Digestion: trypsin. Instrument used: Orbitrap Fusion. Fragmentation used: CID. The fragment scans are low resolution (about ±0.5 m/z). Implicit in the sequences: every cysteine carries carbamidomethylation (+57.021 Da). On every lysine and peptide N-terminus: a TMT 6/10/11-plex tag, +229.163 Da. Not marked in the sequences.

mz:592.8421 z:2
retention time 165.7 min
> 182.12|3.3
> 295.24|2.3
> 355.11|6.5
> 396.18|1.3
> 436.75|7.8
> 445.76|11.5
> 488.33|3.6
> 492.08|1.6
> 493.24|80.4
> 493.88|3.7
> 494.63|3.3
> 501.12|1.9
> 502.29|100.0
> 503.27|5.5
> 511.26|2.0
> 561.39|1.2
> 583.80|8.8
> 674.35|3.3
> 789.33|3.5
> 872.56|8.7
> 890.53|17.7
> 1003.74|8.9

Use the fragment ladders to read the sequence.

In neutral form, the 2+ precursor at m/z 592.8421 has a mass of 1183.670 Da.

From a start of water plus a proton (19.018), the y ions read from the C-terminal end:
y1 182.12: +163.10 = Y
y2 295.24: +113.12 = L/I
y3 396.18: +100.94 = T
y4 511.26: +115.08 = D
From: last y ion; to: whole peptide (MH+); difference: 673.42 = possibly K(+229.16) + S, after taking off the terminal +229.16

From the N-terminus, the b series, with one proton (1.007) as its origin:
b(n) 561.39: +560.38 = unidentified residues
b(n) 674.35: +112.96 = L/I
b(n) 890.53: +216.18 = possibly D + T, or E + S
b(n) 1003.74: +113.21 = L/I
From the last b ion up to MH+ less water: 162.93 = Y

From these steps alone: <560.38>LDTLY. Any L could be I.

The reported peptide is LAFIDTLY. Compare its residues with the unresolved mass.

560.38 Da is (tmt)-LAF, whose residues add up to 560.353.
Total: 1183.669 Da calculated, 1183.670 Da from the precursor.

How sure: almost certain
Explained peaks:
* 182.12 = y1
* 295.24 = y2
* 396.18 = y3
* 493.24 = y4-H2O
* 511.26 = y4
* 561.39 = b3
* 583.80 = prec-H2O++
* 674.35 = b4
* 872.56 = b6-H2O
* 890.53 = b6
* 1003.74 = b7